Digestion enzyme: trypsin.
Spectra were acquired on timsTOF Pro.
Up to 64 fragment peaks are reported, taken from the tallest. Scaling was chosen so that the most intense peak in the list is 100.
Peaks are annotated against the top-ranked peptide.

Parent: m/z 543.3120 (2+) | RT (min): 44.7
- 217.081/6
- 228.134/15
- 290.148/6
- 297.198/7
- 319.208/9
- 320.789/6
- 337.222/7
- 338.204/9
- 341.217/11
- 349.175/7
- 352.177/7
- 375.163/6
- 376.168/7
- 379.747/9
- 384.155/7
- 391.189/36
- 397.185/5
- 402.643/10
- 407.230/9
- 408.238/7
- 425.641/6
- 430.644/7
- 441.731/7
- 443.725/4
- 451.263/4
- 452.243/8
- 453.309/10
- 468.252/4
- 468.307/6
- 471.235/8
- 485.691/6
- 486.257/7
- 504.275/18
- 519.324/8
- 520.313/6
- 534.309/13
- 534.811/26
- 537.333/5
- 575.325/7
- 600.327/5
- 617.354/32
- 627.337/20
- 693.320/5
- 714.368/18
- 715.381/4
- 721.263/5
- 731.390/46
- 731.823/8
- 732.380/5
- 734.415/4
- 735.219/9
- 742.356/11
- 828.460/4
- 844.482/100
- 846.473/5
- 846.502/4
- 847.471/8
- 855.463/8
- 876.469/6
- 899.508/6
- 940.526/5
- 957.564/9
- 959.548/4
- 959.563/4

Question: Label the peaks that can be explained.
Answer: 290.148 is y2 | 391.189 is y3 | 504.275 is y4 | 617.354 is y5 | 731.390 is y6 | 844.482 is y7 | 957.564 is y8 | 486.257 is y4-H2O | 600.327 is y5-NH3 | 714.368 is y6-NH3 | 940.526 is y8-NH3 | 337.222 is b3-H2O | 338.204 is b3-NH3 | 451.263 is b4-H2O | 452.243 is b4-NH3 | 534.309 is p-H2O++ | 534.811 is p-NH3++ | 217.081 is int TD | 228.134 is int LN | 341.217 is int ILN

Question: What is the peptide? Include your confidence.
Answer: QILNLLTDR [confident, 99%]

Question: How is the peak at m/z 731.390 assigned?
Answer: m/z 731.390 is assigned as y6, that is, the last 6 residues (NLLTDR), charge 1+.

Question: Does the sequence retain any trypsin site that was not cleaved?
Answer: It has none.

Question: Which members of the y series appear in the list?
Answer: y2, y3, y4, y5, y6, y7 and y8.